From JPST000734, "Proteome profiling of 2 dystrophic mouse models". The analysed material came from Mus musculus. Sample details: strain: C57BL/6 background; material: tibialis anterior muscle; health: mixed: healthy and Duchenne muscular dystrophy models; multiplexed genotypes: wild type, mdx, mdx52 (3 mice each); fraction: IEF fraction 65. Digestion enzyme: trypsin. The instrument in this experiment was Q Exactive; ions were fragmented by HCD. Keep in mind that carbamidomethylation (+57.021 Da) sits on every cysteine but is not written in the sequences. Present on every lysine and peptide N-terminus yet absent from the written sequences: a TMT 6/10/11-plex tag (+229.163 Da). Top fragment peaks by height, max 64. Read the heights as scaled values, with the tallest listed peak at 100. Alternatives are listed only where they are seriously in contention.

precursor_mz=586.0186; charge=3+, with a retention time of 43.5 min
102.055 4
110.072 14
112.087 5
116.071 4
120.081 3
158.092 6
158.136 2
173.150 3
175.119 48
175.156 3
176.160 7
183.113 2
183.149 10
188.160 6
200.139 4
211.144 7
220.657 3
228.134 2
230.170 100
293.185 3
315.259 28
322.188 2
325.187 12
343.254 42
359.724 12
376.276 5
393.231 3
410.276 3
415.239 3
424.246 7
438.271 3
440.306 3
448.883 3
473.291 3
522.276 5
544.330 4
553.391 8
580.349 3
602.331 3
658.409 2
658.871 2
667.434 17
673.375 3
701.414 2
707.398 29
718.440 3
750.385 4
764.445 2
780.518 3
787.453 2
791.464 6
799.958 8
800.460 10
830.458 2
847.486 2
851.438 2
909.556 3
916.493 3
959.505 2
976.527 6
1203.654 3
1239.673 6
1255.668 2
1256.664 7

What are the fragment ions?
175.119 is y1, 718.440 is y4, 359.724 is y4++, 847.486 is y5, 424.246 is y5++, 976.527 is y6, 1203.654 is y8, 602.331 is y8++, 658.871 is y9++, 707.398 is y10++, 343.254 is b1, 440.306 is b2, 553.391 is b3, 667.434 is b4, 780.518 is b5, 909.556 is b6, 791.464 is b10++, 158.092 is y1-NH3, 701.414 is y4-NH3, 830.458 is y5-NH3, 415.239 is y5-H2O++, 959.505 is y6-NH3, 315.259 is a1, 183.149 is internal PL-CO, 200.139 is internal LN-CO, 211.144 is internal PL, 228.134 is internal LN, 325.187 is internal PLN, 438.271 is internal PLNI, 473.291 is internal KD, 544.330 is internal AKD, 673.375 is internal EAKD, 102.055 is immonium E, 112.087 is immonium R-NH3, 230.170 is whole tag

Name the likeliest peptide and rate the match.
1. LPLNIEEAKDR, 99%

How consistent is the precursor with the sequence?
Since the calculated m/z is 586.0172, the error works out to +2.5 ppm.